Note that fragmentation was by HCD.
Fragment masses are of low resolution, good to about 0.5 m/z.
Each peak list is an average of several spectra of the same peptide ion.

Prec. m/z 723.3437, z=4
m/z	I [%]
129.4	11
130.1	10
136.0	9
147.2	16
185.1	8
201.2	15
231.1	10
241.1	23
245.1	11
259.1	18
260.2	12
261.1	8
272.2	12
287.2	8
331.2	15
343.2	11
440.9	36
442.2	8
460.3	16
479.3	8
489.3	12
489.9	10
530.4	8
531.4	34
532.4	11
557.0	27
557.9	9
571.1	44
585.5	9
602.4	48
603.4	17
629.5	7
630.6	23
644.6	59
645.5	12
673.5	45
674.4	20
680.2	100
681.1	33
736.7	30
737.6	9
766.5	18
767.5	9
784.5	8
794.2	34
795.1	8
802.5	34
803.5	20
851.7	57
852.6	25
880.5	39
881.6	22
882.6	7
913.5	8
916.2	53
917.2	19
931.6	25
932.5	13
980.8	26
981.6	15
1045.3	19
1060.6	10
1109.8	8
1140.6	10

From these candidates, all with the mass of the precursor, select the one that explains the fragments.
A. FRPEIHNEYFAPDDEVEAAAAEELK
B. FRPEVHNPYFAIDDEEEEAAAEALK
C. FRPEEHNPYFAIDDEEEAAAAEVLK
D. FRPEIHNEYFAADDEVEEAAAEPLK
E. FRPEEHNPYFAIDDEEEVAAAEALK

Choose B, FRPEVHNPYFAIDDEEEEAAAEALK. Matched b and y ions stand at 12 for A, 30 for B, 8 for C, 12 for D and 13 for E.

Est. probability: 99%
Peaks accounted for:
m/z 130.1: y_1-NH3
m/z 147.2: y_1
m/z 201.2: b_3^2+
m/z 260.2: y_2
m/z 287.2: b_2-NH3
m/z 331.2: y_3
m/z 440.9: b_7^2+
m/z 460.3: y_4
m/z 489.3: b_8^2+
m/z 530.4: b_4
m/z 531.4: y_5
m/z 532.4: y_5 isotope
m/z 571.1: b_9^2+
m/z 602.4: y_6
m/z 603.4: y_6 isotope
m/z 629.5: b_5
m/z 644.6: b_10^2+
m/z 673.5: y_7
m/z 674.4: y_7 isotope
m/z 680.2: b_11^2+
m/z 736.7: b_12^2+
m/z 766.5: b_6
m/z 767.5: b_6 isotope
m/z 784.5: y_8-H2O
m/z 794.2: b_13^2+
m/z 802.5: y_8
m/z 803.5: y_8 isotope
m/z 851.7: b_14^2+
m/z 880.5: b_7
m/z 881.6: b_7 isotope
m/z 913.5: y_9-H2O
m/z 916.2: b_15^2+
m/z 931.6: y_9
m/z 932.5: y_9 isotope
m/z 980.8: b_16^2+
m/z 1045.3: b_17^2+
m/z 1060.6: y_10
m/z 1109.8: b_18^2+
m/z 1140.6: b_9